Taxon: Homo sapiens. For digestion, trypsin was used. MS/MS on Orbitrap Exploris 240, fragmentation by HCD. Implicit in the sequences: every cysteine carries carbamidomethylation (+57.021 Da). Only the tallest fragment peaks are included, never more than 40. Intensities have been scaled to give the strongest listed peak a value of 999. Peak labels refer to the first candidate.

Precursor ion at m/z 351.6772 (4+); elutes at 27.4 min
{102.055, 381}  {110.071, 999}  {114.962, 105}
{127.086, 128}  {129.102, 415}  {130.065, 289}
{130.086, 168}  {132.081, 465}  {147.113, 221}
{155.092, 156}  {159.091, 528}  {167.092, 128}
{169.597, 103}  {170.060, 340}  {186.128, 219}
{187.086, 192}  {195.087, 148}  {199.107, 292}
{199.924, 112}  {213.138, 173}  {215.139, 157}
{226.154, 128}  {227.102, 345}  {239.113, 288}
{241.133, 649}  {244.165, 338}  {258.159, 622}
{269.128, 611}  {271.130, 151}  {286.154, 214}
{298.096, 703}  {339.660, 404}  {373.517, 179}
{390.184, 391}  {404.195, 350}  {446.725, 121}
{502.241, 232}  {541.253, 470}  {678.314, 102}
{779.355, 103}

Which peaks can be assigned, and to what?
147.11  y1 +K
244.17  y2 +P
404.20  y3 +C
541.25  y4 +H
271.13  y4++
678.31  y5 +H
339.66  y5++
779.36  y6 +T
390.18  y6++
446.73  y7++ +I
373.52  y9+++ +PE
286.15  b2 +WV
129.10  y1-H2O
130.09  y1-NH3
226.15  y2-H2O
502.24  y8-H2O++
258.16  a2
199.11  internal-PE-CO
215.14  internal-IT
227.10  internal-PE
239.11  internal-TH
298.10  internal-HC
102.06  Imm-E
110.07  Imm-H
159.09  Imm-W

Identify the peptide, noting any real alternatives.
WVPEITHHCPK (confidence 99%)

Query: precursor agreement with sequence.
Calculated m/z: 351.6777; error: -1.3 ppm.

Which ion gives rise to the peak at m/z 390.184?
What appears at m/z 390.184 is y6++, namely the last 6 residues (THHCPK), charge 2+.

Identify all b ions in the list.
b2.